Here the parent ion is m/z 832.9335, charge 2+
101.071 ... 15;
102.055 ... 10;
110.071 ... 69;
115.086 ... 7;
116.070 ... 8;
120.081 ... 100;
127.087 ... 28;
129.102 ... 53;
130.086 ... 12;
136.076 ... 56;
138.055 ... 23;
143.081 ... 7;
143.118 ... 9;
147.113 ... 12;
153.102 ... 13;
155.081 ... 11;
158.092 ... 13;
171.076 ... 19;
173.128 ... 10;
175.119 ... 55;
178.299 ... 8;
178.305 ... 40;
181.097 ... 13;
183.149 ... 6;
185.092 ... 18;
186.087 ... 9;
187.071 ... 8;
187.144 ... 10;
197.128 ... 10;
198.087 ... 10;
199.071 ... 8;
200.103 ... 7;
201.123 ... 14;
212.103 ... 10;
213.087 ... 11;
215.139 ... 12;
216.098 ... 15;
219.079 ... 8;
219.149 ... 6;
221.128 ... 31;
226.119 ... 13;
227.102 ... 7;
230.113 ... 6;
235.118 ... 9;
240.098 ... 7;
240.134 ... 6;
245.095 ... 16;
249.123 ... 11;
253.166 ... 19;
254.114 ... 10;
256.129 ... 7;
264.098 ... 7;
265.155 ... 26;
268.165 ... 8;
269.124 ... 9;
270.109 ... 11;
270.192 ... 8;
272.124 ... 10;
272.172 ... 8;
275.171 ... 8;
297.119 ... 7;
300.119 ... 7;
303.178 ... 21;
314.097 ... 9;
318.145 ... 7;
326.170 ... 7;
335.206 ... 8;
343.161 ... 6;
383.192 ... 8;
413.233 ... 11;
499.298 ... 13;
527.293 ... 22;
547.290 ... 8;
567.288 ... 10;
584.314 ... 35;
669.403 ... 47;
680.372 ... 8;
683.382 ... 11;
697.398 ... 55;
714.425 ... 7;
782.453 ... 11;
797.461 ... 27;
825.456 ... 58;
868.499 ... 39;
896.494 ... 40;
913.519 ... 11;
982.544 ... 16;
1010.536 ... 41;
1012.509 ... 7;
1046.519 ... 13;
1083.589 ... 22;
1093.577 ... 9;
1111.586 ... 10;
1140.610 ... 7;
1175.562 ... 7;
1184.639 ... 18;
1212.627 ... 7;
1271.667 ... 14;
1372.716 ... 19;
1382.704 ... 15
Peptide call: LRQEGIQANTTSTFV
Match confidence: 0.99
Also possible: none
Elemental formula: C71H117N21O25; Monoisotopic mass: 1663.8529 Da; Error: -0.3 ppm; Matched intensity: 41%; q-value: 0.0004; Source protein: Saccharopine dehydrogenase (NAD(+), L-glutamate-forming) (O3P69_019927, A0AAW0SM31); Location: 1044-1058; Organism: Scylla paramamosain; Observed mass: 1663.852 Da
Labelled peaks: 120.081 is immonium F; 825.456 is b7; 697.398 is b6; 669.403 is a6; 1010.536 is b9; 896.494 is b8; 868.499 is a8; 584.314 is b5; 797.461 is a7; 265.155 is y2; 1083.589 is a10; 527.293 is b4; 253.166 is b2-NH3; 1184.639 is a11; 982.544 is a9; 101.071 is immonium Q; 1382.704 is b13-H2O; 499.298 is a4; 413.233 is b7(2+); 102.055 is immonium E; 1111.586 is b10; 567.288 is b5-NH3; 1093.577 is b10-H2O; 270.192 is b2; 680.372 is b6-NH3; 547.290 is b10-H2O(2+); 1212.627 is b11

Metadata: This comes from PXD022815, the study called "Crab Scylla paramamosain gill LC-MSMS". The material is from Scylla paramamosain. The peptides result from digestion with trypsin. The spectra come from Orbitrap Fusion Lumos, and fragmentation was by HCD.